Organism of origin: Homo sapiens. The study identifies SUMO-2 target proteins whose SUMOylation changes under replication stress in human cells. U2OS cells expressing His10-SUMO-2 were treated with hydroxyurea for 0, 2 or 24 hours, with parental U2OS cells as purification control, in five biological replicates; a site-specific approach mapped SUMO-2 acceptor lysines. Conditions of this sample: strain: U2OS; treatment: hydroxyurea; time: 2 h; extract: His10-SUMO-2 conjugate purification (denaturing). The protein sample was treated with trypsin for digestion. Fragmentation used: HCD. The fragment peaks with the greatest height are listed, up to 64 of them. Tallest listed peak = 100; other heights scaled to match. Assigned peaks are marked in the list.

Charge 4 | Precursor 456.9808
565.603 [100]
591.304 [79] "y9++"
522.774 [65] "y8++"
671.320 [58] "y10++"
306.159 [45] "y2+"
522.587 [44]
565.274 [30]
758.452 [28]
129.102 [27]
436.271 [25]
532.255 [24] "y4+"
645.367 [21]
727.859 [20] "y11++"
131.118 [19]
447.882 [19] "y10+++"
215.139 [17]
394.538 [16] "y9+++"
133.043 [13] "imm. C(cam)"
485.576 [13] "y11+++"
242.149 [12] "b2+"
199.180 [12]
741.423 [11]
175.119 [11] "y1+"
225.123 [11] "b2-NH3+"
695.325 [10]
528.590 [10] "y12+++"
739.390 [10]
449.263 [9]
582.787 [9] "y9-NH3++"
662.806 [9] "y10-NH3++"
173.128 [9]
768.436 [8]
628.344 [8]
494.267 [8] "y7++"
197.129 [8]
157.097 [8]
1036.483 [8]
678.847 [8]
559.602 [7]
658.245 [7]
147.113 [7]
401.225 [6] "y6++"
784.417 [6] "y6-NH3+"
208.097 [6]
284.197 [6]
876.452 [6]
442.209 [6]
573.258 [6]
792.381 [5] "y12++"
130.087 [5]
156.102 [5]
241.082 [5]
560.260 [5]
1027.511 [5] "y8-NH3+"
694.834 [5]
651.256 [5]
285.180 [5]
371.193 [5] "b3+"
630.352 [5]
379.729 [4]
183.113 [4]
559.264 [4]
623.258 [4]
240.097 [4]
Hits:
1) LQELC(+57.02)HGWLRPEMR, probability 0.99
Modified residues: carbamidomethylation on C5
Elemental formula: C79H125N25O21S2
Monoisotopic mass: 1823.8923 Da
Protein: Zinc finger protein 263 (ZNF263, O14978)
Species: Homo sapiens
Order not fixed by the main ion series: L1-Q2, L9-R10, P11-E12